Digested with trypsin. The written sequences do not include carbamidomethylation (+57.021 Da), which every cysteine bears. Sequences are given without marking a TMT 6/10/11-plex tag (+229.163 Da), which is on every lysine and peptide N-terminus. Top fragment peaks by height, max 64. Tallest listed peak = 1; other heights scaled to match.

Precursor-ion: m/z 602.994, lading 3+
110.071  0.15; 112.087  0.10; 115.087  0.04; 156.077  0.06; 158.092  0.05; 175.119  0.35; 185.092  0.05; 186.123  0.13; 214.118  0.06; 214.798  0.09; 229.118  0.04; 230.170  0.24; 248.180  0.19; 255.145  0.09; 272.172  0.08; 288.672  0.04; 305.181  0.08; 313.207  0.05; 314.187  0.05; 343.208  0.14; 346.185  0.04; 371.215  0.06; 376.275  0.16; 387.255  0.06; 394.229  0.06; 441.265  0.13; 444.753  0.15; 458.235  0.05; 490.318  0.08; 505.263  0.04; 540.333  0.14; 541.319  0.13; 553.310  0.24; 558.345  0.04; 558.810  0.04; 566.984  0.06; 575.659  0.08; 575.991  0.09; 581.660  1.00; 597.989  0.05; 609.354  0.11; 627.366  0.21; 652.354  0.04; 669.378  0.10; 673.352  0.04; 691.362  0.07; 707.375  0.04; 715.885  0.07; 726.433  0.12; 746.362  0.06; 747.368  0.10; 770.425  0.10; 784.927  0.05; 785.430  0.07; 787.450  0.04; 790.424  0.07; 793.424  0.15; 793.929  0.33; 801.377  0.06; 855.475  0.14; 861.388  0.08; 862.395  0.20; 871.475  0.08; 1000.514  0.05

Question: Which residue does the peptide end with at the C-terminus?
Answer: Arginine, R.

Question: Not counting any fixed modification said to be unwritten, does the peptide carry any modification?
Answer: Yes. On the peptide: oxidation on M1.

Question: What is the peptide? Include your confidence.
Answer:
* M(+15.99)QVSVETTQGLGRR [confident]

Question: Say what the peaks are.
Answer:
175.119  y1
558.345  y5
787.450  y7
394.229  y7^2+
444.753  y8^2+
558.810  y10^2+
715.885  y13^2+
505.263  b2
691.362  b4
790.424  b5
158.092  y1-NH3
313.207  y2-H2O
371.215  y3-NH3
541.319  y5-NH3
669.378  y6-NH3
770.425  y7-NH3
871.475  y8-NH3
1000.514  y9-NH3
707.375  y13-NH3^2+
441.265  b2-CH4SO
540.333  b3-CH4SO
627.366  b4-CH4SO
673.352  b4-H2O
726.433  b5-CH4SO
855.475  b6-CH4SO
581.660  precursor-CH4SO^3+
112.087  R-NH3 immonium
230.170  whole tag